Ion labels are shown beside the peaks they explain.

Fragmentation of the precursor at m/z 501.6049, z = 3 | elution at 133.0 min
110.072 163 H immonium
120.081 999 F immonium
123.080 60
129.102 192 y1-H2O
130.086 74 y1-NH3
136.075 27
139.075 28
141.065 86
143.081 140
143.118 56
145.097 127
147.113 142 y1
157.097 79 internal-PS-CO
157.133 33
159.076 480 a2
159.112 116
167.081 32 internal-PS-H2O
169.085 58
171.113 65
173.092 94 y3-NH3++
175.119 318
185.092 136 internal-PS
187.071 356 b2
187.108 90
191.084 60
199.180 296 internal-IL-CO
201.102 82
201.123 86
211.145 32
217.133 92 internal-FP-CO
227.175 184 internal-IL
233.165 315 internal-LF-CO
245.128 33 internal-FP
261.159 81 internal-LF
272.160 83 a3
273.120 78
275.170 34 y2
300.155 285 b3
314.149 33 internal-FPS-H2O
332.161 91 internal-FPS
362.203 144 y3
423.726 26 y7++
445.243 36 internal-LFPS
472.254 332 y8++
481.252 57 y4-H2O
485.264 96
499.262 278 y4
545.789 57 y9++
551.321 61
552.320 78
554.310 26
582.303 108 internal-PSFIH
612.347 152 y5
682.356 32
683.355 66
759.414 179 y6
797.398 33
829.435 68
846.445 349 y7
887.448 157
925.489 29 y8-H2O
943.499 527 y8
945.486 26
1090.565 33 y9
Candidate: DAILFPSFIHSQK
Estimated probability: 0.85
Alternatives: DALLFPSFIHSQK (confidence 0.15)
Formula: C71H107N17O19; Calculated monoisotopic mass: 1501.7929 Da; Explained intensity: 75%; Bonds covered: 11 of 12; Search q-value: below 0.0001; Residues whose order the peaks leave open: D1-A2

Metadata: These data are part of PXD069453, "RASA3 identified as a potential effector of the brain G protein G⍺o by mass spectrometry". The origin of the sample is Mus musculus. Sample conditions: material: whole brain lysate immunoprecipitate; treatment: anti-Gαo IP, GTPγS; dose: 100 µM nucleotide; extract: gel plug in-gel tryptic digest. Peptides were produced with trypsin as the protease. Run on Q Exactive Plus.